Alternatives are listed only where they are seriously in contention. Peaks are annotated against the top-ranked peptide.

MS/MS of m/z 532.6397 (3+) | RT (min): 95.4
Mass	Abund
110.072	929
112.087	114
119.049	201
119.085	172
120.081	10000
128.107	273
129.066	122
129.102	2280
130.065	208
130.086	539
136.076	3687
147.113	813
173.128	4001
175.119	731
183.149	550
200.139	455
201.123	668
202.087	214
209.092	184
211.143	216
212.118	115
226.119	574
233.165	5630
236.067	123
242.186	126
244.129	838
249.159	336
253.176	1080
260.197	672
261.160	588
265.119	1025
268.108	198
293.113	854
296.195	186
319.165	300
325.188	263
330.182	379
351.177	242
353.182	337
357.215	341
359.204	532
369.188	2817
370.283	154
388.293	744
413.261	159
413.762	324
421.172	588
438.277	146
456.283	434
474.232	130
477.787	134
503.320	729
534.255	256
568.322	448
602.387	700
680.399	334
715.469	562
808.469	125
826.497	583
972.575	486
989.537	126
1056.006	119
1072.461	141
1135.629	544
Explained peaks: {"120.08": "imm(F)", "233.17": "a2", "173.13": "int IS-CO", "136.08": "imm(Y)", "129.10": "y1-H2O", "265.12": "int YE-CO", "293.11": "int YE", "244.13": "int DK", "147.11": "y1", "388.29": "y3", "503.32": "y4", "602.39": "y5", "260.20": "y2", "201.12": "int IS", "261.16": "b2", "421.17": "int YEQ", "826.50": "y7-NH3", "715.47": "y6", "1135.63": "y9", "130.09": "y1-NH3", "972.58": "y8", "568.32": "y9^2+", "456.28": "int LVDK", "330.18": "b3-H2O", "357.22": "int DKI", "534.26": "int IYEQ", "413.26": "y7-H2O^2+", "370.28": "y3-H2O", "477.79": "y8-H2O^2+", "242.19": "y2-H2O"}
Suggested sequence: FISIYEQLVDKIK
Match confidence: 0.99
PTMs: none
Formula: C76H122N16O21
Calculated monoisotopic mass: 1594.8970 Da
Error: +0.1 ppm
Bonds covered: 9 of 12
Source protein: Trehalose operon repressor (treR, A0A0B6AK78)
Species: Priestia megaterium
Order not fixed by the main ion series: F1-I2, S3-I4, E6-Q7

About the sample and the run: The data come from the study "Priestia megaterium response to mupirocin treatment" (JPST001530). Sample origin: Priestia megaterium NBRC 15308 = ATCC 14581. Conditions of this sample: strain: NBRC 15308 (ATCC 14581). Digested with trypsin. Spectrometer: Q Exactive.